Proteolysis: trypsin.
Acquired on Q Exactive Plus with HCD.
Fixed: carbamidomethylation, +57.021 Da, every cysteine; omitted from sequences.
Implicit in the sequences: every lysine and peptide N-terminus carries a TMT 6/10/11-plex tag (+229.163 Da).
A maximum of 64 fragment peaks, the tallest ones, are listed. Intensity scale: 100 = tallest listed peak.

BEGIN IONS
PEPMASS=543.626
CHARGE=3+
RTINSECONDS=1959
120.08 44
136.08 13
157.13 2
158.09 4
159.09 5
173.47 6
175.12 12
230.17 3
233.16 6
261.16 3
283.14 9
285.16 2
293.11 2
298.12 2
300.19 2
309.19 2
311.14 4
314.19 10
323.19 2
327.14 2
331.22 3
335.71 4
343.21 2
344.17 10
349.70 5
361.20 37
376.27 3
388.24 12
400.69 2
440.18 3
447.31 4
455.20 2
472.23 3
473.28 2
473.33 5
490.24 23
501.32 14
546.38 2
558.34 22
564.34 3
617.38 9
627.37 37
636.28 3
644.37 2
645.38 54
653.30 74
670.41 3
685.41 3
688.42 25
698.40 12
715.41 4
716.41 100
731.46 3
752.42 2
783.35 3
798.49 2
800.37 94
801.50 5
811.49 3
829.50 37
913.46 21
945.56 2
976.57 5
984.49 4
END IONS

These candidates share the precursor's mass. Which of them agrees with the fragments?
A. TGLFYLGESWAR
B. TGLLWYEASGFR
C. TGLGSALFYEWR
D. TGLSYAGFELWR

C
Counting the matched b and y ions gives 4 for A, 4 for B, 16 for C and 5 for D.

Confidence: 0.99
Marked peaks: Imm-F at 120.08 | Imm-Y at 136.08 | y1-NH3 at 158.09 | Imm-W at 159.09 | y1 at 175.12 | intact tag at 230.17 | int(LF-CO) at 233.16 | int(LF) at 261.16 | int(FY-CO) at 283.14 | int(YE) at 293.11 | int(FY) at 311.14 | b1 at 331.22 | y2-NH3 at 344.17 | y2 at 361.20 | b2 at 388.24 | y5++ at 400.69 | int(FYE) at 440.18 | y3-H2O at 472.23 | a3 at 473.33 | y3 at 490.24 | b3 at 501.32 | b4 at 558.34 | a5 at 617.38 | b5-H2O at 627.37 | y4-NH3 at 636.28 | b5 at 645.38 | y4 at 653.30 | a6 at 688.42 | b6-H2O at 698.40 | b6 at 716.41 | y5-NH3 at 783.35 | y5 at 800.37 | a7 at 801.50 | b7-H2O at 811.49 | b7 at 829.50 | y6 at 913.46 | b8 at 976.57 | y7 at 984.49